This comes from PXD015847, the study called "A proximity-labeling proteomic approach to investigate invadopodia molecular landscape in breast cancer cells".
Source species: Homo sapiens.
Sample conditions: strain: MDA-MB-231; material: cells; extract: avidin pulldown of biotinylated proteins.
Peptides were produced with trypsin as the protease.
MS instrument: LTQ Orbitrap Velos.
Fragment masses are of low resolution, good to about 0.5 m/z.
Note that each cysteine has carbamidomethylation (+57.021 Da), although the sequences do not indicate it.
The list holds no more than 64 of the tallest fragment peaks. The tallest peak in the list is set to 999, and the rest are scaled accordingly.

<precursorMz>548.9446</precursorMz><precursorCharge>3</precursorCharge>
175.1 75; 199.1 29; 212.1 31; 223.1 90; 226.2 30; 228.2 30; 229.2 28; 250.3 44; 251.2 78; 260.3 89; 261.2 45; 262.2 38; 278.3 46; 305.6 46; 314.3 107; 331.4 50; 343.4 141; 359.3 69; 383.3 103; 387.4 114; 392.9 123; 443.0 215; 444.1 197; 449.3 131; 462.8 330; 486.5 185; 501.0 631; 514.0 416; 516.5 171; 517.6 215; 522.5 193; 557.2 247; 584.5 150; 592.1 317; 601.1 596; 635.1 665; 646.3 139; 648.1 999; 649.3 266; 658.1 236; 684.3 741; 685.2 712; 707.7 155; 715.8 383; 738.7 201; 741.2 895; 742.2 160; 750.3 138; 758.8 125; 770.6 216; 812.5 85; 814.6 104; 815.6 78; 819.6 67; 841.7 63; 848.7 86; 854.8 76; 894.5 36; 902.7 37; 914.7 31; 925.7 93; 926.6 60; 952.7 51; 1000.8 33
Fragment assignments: 260.3: y(2), 359.3: y(3), 387.4: y(6)^2, 501.0: y(8)^2, 601.1: y(10)^2, 658.1: y(11)^2, 715.8: y(12)^2, 758.8: y(13)^2, 199.1: b(2)-17, 557.2: b(5)-17, 684.3: b(12)-18^2
Peptide call: QSN[Deamidated]NEANLREEVLK - 0.75 or QSNN[Deamidated]EANLREEVLK - 0.20
Source protein: Programmed cell death 6-interacting protein (PDCD6IP, Q8WUM4)
Location: 641-654
Organism: Homo sapiens
Neutral mass: 1643.812 Da